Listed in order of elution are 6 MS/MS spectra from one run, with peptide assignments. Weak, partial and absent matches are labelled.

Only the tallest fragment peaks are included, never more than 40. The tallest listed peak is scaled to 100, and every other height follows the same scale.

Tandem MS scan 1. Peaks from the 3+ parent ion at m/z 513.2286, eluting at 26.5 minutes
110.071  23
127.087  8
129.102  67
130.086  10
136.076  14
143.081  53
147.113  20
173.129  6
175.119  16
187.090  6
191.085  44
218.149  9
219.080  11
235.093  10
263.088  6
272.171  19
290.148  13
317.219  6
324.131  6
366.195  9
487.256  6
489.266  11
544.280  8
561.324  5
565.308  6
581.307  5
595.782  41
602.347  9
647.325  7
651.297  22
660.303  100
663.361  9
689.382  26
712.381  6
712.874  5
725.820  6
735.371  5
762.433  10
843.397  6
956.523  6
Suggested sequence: SMECNLEEARAER
Estimated confidence: 99%
Also possible: none in contention
Modified residues: none; Backbone bonds with an ion: 7 of 12; Organism: Mus musculus
Labelled peaks: 175.119 (y1), 191.085 (a2), 219.080 (b2), 366.195 (y6++), 487.256 (y8++), 544.280 (y9++), 595.782 (y10++), 651.297 (y11-H2O++), 660.303 (y11++), 725.820 (y12++), 843.397 (y7-NH3)

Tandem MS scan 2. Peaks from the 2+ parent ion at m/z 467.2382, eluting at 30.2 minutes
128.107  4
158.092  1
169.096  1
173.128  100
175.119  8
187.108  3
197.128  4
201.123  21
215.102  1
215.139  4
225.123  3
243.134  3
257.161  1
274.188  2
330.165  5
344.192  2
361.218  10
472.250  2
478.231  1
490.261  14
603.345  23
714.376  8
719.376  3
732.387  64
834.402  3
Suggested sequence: VDGALCLDK
Estimated confidence: 75%
Also possible: ELSEAEVR isolated at M+1 [10%]
More than one sequence is compatible with the scan.
Labelled peaks for the leading candidate: 187.108 (a2), 215.102 (b2), 478.231 (y4), 719.376 (y7), 834.402 (y8)

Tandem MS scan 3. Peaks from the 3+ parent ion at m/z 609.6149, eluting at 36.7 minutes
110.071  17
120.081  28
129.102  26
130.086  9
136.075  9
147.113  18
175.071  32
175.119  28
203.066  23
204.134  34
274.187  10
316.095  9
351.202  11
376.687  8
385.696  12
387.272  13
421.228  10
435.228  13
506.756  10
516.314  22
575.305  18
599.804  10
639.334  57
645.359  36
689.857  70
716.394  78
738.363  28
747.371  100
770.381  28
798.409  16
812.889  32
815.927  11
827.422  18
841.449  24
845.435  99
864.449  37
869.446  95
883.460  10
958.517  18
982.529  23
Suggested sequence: DSMDTGAGSIREAGGAFGK
Estimated confidence: 90%
Also possible: none in contention
Modified residues: none; Backbone bonds with an ion: 8 of 18; Organism: Mus musculus; Specificity: one end was not made by the enzyme
Labelled peaks: 120.081 (immonium F), 129.102 (y1-H2O), 130.086 (y1-NH3), 147.113 (y1), 175.071 (a2), 203.066 (b2), 204.134 (y2), 316.095 (b3-H2O), 351.202 (y3), 575.305 (y12++), 639.334 (y14++), 689.857 (y15++), 738.363 (y16-H2O++), 747.371 (y16++), 812.889 (y17++)

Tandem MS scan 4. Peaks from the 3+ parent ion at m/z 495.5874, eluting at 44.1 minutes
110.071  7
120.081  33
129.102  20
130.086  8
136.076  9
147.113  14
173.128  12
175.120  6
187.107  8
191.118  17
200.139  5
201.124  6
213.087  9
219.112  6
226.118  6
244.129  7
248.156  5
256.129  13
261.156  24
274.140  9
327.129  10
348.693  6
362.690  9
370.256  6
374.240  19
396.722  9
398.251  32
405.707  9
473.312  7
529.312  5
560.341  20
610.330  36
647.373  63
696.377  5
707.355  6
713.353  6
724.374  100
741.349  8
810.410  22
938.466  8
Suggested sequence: AFSIQGAPS[Dehydrated]DSGPLR
Estimated confidence: 40%
Also possible: AFSIQGAPSD[Dehydrated]SGPLR [30%]
Same sequence; the site is what is uncertain.
Labelled peaks for the leading candidate: 120.081 (immonium F), 175.120 (y1), 191.118 (a2), 219.112 (b2), 405.707 (y8++), 529.312 (y5), 707.355 (y14++), 713.353 (y7), 810.410 (y8), 938.466 (y10)

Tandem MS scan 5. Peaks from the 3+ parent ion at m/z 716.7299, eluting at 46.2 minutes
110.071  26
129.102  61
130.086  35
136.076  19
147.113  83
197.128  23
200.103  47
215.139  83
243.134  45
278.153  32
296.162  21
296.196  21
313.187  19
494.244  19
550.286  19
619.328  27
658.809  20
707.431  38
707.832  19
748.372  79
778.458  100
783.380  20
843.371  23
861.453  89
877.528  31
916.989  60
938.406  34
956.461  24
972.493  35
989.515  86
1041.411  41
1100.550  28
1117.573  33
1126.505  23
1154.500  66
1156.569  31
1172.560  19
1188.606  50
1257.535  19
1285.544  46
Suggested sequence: LSLPPHEGPGGNLVAGALYRK isolated at M+2
Estimated confidence: 90%
Also possible: none in contention
Modified residues: none; Backbone bonds with an ion: 6 of 20; Organism: Mus musculus
Labelled peaks: 110.071 (immonium H), 129.102 (y1-H2O), 130.086 (y1-NH3), 136.076 (immonium Y), 147.113 (y1), 200.103 (internal AGA), 296.196 (b3-H2O), 313.187 (internal AGAL), 707.431 (y6), 778.458 (y7), 877.528 (y8), 916.989 (y18++), 1156.569 (b12)

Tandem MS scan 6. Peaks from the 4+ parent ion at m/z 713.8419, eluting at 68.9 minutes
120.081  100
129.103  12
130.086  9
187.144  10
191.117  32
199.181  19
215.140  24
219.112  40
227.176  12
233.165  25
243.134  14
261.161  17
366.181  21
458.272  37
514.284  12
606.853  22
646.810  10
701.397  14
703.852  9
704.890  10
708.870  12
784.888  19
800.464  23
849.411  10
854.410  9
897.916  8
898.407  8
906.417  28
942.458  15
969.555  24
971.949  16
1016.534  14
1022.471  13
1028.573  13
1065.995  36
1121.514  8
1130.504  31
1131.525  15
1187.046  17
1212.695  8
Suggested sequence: FAFLLESTMNEYIEQRKPC[Carbamidomethyl]DTMK isolated at M+1
Estimated confidence: 99%
Also possible: none in contention
Modified residues: carbamidomethylation on C19; Backbone bonds with an ion: 11 of 22
Labelled peaks: 120.081 (immonium F), 129.103 (y1-H2O), 130.086 (y1-NH3), 191.117 (a2), 199.181 (internal LL-CO), 215.140 (internal LE-CO), 219.112 (b2), 227.176 (internal LL), 233.165 (internal FL-CO), 243.134 (internal LE), 261.161 (internal FL), 366.181 (b3), 646.810 (y10++), 784.888 (y12++), 849.411 (y13++), 897.916 (y14-NH3++), 906.417 (y14++), 971.949 (y15++), 1022.471 (y16++), 1065.995 (y17++), 1121.514 (y18-H2O++), 1130.504 (y18++), 1187.046 (y19++)

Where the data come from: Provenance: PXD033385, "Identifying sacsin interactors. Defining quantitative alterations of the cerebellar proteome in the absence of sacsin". Species listed for the study: Homo sapiens and Mus musculus. Recorded for this sample: strain: C57BL/6; material: cerebellum; genotype: wild type; extract: whole tissue lysate (8 M urea); method: Orbitrap Exploris 480. Digestion protease: trypsin. Ion dissociation was performed by HCD.